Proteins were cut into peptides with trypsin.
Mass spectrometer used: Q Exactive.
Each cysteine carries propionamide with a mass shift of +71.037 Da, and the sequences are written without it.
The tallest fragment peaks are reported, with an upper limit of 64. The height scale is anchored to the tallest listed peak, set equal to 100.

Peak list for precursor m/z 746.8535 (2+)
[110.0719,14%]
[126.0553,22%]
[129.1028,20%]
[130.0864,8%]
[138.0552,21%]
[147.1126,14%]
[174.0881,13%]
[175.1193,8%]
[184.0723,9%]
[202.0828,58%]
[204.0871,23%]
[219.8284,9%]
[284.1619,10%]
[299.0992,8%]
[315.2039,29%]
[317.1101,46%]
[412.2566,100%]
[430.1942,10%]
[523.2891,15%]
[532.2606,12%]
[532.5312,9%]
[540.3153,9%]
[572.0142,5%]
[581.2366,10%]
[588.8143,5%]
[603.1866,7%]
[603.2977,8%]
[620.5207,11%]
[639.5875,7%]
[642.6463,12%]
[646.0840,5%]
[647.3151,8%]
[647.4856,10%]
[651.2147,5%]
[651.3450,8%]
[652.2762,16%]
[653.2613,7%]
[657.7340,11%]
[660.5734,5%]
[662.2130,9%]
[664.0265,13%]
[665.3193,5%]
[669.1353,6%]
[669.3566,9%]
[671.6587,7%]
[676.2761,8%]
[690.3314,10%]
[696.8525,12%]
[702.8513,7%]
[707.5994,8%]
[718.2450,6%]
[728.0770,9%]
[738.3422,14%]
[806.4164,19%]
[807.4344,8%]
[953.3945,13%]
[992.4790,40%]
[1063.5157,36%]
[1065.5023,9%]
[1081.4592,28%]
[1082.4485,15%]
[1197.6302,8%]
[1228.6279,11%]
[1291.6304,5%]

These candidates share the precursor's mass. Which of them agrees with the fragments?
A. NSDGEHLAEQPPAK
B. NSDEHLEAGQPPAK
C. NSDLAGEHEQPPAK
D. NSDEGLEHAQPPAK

C
Matching b and y ions: 11 for A, 10 for B, 15 for C and 10 for D.

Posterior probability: 0.99
Labelled peaks:
m/z 412.2566: y4
m/z 202.0828: b2
m/z 317.1101: b3
m/z 992.4790: y9
m/z 1063.5157: y10
m/z 315.2039: y3
m/z 1081.4592: b10
m/z 129.1028: y1-18
m/z 806.4164: y7
m/z 523.2891: y5-17
m/z 147.1126: y1
m/z 110.0719: imm H
m/z 738.3422: precursor-17^2
m/z 953.3945: b9
m/z 174.0881: a2
m/z 532.2606: y10^2
m/z 430.1942: b4
m/z 540.3153: y5
m/z 184.0723: b2-18
m/z 669.3566: y6
m/z 299.0992: b3-18
m/z 130.0864: y1-17
m/z 651.3450: y6-18
m/z 1291.6304: y12